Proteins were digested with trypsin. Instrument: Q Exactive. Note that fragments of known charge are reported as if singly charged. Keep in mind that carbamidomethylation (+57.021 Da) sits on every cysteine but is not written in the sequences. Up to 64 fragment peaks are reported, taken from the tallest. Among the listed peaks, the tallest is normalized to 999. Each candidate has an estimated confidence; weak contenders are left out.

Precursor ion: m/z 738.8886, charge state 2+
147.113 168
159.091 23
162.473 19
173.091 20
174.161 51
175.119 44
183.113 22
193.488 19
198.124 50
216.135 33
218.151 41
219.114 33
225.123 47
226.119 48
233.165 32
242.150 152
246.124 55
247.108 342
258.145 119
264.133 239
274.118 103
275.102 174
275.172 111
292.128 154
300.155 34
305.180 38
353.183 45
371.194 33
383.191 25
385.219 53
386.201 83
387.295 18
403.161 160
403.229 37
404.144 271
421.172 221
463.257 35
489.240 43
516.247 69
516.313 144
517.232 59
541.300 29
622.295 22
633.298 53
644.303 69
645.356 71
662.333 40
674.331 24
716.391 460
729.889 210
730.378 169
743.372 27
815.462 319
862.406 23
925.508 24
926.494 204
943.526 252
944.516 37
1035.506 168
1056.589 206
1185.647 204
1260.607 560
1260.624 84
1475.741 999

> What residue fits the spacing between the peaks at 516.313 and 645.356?
A gap of 129.043 fits glutamate (E), residue mass 129.043.

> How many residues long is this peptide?
It contains 12 residues.

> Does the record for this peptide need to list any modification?
None.

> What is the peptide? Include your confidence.
* QYEIQVAELQQK - 99%

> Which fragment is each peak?
147.113 is y1, 275.172 is y2, 403.229 is y3, 516.313 is y4, 645.356 is y5, 716.391 is y6, 815.462 is y7, 943.526 is y8, 1185.647 is y10, 292.128 is b2, 421.172 is b3, 258.145 is y2-NH3, 385.219 is y3-H2O, 386.201 is y3-NH3, 925.508 is y8-H2O, 926.494 is y8-NH3, 463.257 is y8-H2O++, 274.118 is b2-H2O, 275.102 is b2-NH3, 403.161 is b3-H2O, 404.144 is b3-NH3, 516.247 is b4-H2O, 517.232 is b4-NH3, 644.303 is b5-H2O, 743.372 is b6-H2O, 264.133 is a2, 729.889 is precursor-H2O++, 730.378 is precursor-NH3++, 242.150 is IQ internal, 300.155 is VAE internal, 353.183 is EIQ-H2O internal, 371.194 is EIQ internal

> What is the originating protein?
Myosin-1 (myo-1, P02567), residues 1258 to 1269.